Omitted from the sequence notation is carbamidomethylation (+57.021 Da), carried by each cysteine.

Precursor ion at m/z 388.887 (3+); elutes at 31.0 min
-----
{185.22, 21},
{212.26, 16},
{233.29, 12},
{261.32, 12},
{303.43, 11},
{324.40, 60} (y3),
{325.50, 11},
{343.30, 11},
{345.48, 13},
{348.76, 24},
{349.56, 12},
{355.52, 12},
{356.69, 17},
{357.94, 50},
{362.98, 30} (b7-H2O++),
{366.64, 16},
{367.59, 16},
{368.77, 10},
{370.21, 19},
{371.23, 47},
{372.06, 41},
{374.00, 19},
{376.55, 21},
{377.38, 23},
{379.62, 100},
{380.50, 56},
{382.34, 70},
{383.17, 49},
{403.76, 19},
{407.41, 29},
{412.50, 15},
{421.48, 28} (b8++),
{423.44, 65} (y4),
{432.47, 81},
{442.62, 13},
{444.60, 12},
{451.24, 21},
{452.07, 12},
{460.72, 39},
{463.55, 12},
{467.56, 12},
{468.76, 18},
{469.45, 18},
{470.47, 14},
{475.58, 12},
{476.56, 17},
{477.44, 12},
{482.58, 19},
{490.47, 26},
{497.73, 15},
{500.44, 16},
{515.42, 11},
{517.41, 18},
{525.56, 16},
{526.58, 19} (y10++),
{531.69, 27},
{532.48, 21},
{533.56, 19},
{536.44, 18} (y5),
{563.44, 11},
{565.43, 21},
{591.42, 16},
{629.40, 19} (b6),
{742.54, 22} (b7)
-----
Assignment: LGHSFSLVGNK[Label:13C(6)] [0.85]; alternatively none of these [0.15]
Modified residues: a heavy SILAC label on K11; Calculated mass: 1163.6394 Da; Intensity explained: 17%; Backbone bonds with an ion: 4 of 10; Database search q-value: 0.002; Source protein: Host cell factor 1 (HCFC1, P51610); Protein positions: 138-148; Measured neutral mass: 1163.639 Da; Order taken from the database: G2-S6, G9-K11

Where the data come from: The sample was obtained from Homo sapiens. Recorded for this sample: strain: HCT116; material: cells; treatment: anti-FLAG immunoprecipitation (iChIP of p16INK4A locus). Digestion of the proteins employed trypsin. Spectra from LTQ Orbitrap Velos, fragmentation method CID. Fragment tolerance: 0.5 m/z.